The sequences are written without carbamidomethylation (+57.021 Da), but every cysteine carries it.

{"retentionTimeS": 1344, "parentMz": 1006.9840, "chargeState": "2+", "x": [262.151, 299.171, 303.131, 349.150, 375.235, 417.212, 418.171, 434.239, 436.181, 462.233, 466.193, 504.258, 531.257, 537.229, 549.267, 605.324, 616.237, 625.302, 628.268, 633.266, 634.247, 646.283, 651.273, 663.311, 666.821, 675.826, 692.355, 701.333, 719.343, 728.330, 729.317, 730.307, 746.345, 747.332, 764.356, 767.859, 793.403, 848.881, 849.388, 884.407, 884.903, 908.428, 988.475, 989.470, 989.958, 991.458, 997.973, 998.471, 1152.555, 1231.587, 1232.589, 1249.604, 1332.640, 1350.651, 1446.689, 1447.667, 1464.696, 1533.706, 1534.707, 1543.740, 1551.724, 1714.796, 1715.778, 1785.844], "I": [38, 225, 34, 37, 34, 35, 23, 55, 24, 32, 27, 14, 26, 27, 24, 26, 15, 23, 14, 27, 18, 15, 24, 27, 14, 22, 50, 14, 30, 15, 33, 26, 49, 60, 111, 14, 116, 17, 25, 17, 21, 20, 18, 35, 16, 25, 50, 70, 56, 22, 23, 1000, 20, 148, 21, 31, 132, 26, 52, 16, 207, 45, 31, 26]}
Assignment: INAYSNTPFPDTSTELSR
Match confidence: secure, 99%
PTMs: none; Monoisotopic mass: 2011.9487 Da; Error: +2.4 ppm; Matched intensity: 87%; Cleavages seen: 12 of 17; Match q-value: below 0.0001; Protein: CHP (Q84BD4); Taxon: Myxococcus xanthus; Observed mass: 2011.953 Da; Residues the ladder does not order: I1-A3, F9-P10, T14-E15, S17-R18
Fragment ions: y2 (262.151), y3 (375.235), y5 (605.324), y6 (692.355), y7 (793.403), y8 (908.428), y10 (1152.555), y11 (1249.604), y11^2+ (625.302), y12 (1350.651), y12^2+ (675.826), y13 (1464.696), y14 (1551.724), y15 (1714.796), b3 (299.171), b4 (462.233), b5 (549.267), b6 (663.311), b7 (764.356), y11-H2O (1231.587), y11-NH3 (1232.589), y12-H2O (1332.640), y12-H2O^2+ (666.821), y13-H2O (1446.689), y13-NH3 (1447.667), y14-H2O (1533.706), y14-NH3 (1534.707), y14-NH3^2+ (767.859), y15-NH3^2+ (849.388), y16-H2O^2+ (884.407), y16-NH3^2+ (884.903), b5-H2O (531.257), b6-NH3 (646.283), b7-H2O (746.345), b7-NH3 (747.332), b9-NH3 (991.458), a4 (434.239), p-H2O^2+ (997.973), p-NH3^2+ (998.471), int. SNT (303.131), int. NAY (349.150), int. NAYS (436.181), int. YSNT (466.193)

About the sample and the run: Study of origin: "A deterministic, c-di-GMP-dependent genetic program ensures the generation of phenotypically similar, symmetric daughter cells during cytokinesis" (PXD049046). Species: Myxococcus xanthus. Protease for the digest: trypsin. Note that the data were acquired on Orbitrap Exploris 480 with HCD fragmentation.